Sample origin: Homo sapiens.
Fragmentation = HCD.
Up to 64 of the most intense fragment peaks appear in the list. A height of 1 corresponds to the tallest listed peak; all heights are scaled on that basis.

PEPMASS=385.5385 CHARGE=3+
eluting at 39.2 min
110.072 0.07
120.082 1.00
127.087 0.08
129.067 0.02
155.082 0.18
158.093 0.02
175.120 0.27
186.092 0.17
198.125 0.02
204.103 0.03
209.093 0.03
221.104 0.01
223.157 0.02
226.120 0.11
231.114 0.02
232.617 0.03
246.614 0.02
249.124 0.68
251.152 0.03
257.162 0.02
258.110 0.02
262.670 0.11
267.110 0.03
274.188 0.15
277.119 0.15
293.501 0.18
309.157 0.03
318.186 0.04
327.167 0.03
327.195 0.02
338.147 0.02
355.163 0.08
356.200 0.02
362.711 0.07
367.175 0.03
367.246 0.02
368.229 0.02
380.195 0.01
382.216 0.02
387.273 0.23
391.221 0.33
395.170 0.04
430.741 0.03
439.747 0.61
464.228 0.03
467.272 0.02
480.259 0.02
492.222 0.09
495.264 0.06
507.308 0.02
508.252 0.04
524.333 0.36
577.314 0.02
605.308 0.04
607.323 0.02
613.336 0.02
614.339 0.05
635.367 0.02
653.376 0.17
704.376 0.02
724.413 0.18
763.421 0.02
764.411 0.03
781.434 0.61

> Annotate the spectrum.
175.12 [y1], 274.19 [y2], 387.27 [y3], 524.33 [y4], 262.67 [y4^2], 653.38 [y5], 327.20 [y5^2], 724.41 [y6], 362.71 [y6^2], 781.43 [y7], 391.22 [y7^2], 439.75 [y8^2], 293.50 [y8^3], 277.12 [b2], 158.09 [y1-NH3], 257.16 [y2-NH3], 507.31 [y4-NH3], 635.37 [y5-H2O], 318.19 [y5-H2O^2], 763.42 [y7-H2O], 764.41 [y7-NH3], 382.22 [y7-H2O^2], 430.74 [y8-H2O^2], 495.26 [y9-H2O^2], 249.12 [a2], 127.09 [internal-PG-CO], 129.07 [internal-GA], 155.08 [internal-PG], 223.16 [internal-HI-CO], 226.12 [internal-PGA], 251.15 [internal-HI], 258.11 [internal-GAE], 267.11 [internal-EH], 338.15 [internal-AEH], 355.16 [internal-EPGA], 380.20 [internal-EHI], 395.17 [internal-GAEH], 492.22 [internal-PGAEH], 605.31 [internal-PGAEHI], 110.07 [imm(H)], 120.08 [imm(F)]

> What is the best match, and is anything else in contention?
{"FEPGAEHIVR": "very high"}